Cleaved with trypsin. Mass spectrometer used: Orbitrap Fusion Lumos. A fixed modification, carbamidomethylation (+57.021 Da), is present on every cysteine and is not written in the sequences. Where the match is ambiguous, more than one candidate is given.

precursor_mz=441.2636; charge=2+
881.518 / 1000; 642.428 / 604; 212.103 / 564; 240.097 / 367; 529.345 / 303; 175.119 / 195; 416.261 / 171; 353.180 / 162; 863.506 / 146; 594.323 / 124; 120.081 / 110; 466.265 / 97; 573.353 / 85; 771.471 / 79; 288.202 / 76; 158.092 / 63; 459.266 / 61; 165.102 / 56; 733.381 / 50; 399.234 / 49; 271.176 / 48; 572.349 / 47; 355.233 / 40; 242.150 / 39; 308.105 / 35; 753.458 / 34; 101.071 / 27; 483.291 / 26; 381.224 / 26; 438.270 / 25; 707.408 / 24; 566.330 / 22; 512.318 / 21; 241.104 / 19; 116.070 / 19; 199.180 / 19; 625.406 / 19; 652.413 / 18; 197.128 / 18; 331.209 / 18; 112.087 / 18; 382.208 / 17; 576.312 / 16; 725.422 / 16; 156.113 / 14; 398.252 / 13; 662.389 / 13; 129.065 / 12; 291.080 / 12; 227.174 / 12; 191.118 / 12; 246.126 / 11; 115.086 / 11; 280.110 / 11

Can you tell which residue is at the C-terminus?
R, arginine.

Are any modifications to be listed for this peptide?
Affirmative: cyclisation to pyroglutamate on the N-terminus.

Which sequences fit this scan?
(-17.03)-QQLLQLR, 99%

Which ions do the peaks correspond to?
* 881.518 = precursor
* 642.428 = y5
* 212.103 = a2
* 240.097 = b2
* 529.345 = y4
* 175.119 = y1
* 416.261 = y3
* 353.180 = b3
* 594.323 = b5
* 466.265 = b4
* 288.202 = y2
* 158.092 = y1-17
* 399.234 = y3-17
* 271.176 = y2-17
* 355.233 = internal-QLL
* 242.150 = internal-QL
* 753.458 = y6-17
* 101.071 = imm. Q
* 483.291 = internal-QLLQ
* 438.270 = a4
* 707.408 = b6
* 566.330 = a5
* 512.318 = y4-17
* 199.180 = internal-LL-28
* 625.406 = y5-17
* 112.087 = imm. R-17
* 576.312 = b5-18
* 398.252 = y3-18
* 227.174 = internal-LL

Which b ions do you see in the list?
b2, b3, b4, b5 and b6.

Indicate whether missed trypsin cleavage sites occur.
Zero missed sites.